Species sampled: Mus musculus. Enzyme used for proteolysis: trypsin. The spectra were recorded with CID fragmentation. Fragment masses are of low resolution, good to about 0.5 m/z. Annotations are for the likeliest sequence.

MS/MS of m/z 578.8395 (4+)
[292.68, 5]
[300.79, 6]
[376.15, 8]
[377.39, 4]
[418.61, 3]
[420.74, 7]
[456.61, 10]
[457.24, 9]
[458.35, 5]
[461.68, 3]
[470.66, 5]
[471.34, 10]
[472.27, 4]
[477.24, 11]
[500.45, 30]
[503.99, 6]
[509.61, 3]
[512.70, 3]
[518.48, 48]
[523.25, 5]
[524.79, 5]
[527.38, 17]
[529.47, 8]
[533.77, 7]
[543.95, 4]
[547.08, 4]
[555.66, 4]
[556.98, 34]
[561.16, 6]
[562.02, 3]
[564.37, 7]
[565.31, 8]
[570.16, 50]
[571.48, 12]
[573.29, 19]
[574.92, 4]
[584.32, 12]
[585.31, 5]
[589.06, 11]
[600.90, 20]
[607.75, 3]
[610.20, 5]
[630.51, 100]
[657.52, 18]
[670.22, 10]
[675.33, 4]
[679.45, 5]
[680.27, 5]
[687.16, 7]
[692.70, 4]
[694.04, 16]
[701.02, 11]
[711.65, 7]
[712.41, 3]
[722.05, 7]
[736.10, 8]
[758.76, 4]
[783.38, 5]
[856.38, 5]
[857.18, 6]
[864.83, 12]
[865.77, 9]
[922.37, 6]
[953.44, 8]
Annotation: y_1 +K(+229.16) = 376.15, y_8²⁺ = 556.98, y_9²⁺ +F = 630.51, y_10²⁺ +L = 687.16, y_14²⁺ = 864.83, b_2 +(+229.16)-QL = 471.34, b_3 +L = 584.32, b_8²⁺ = 527.38, b_9²⁺ +F = 600.90, b_10²⁺ +I = 657.52, b_11²⁺ +S = 701.02, b_8-H2O²⁺ = 518.48, y_7²⁺ or y_12-H2O³⁺ = 500.45, b_2 iso1 = 472.27, b_3 iso1 = 585.31
ID: (+229.16)-QLLPDGSLFISNVVHSK(+229.16) (high)
Calculated mass: 2311.3306 Da | Precursor error: -0.7 ppm | Matched intensity: 49% | Cleavages seen: 8 of 16 | Source protein: Neogenin (Neo1, P97798) | Location: 113-129 | Observed mass: 2311.329 Da | Order not shown by the fragments: Q1-L2, P4-S7, N12-S16